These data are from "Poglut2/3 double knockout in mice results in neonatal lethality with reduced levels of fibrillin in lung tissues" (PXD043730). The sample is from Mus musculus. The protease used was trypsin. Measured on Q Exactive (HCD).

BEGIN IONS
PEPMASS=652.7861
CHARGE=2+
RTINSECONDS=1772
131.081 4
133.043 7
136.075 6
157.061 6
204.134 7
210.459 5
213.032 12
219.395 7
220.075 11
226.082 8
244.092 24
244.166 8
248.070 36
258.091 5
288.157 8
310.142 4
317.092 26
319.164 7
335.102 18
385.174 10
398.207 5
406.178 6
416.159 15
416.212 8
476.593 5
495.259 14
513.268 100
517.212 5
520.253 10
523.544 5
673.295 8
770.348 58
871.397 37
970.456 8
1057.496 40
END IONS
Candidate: SC[Carbamidomethyl]SVTPC[Carbamidomethyl]PPN[Deamidated]GK
Confidence: 0.98
Chemical formula: C52H85N15O20S2 | Theoretical neutral mass: 1303.5537 Da | Explained intensity: 77% | Cleavages seen: 9 of 11 | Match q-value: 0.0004 | Protein: A disintegrin and metalloproteinase with thrombospondin motifs 5 (Adamts5, Q9R001) | Position in protein: 615-626 | Measured neutral mass: 1303.558 Da | Order not shown by the fragments: S1-C2, G11-K12
Annotation:
204.134 → y2+
319.164 → y3+
416.212 → y4+
513.268 → y5+
673.295 → y6+
770.348 → y7+
871.397 → y8+
970.456 → y9+
1057.496 → y10+
248.070 → b2+
335.102 → b3+
520.253 → y10-H2O++
317.092 → b3-H2O+
416.159 → b4-H2O+
517.212 → b5-H2O+
220.075 → a2+
258.091 → PC[Carbamidomethyl] internal
288.157 → SVT internal
310.142 → PPN[Deamidated] internal
133.043 → immonium C(cam)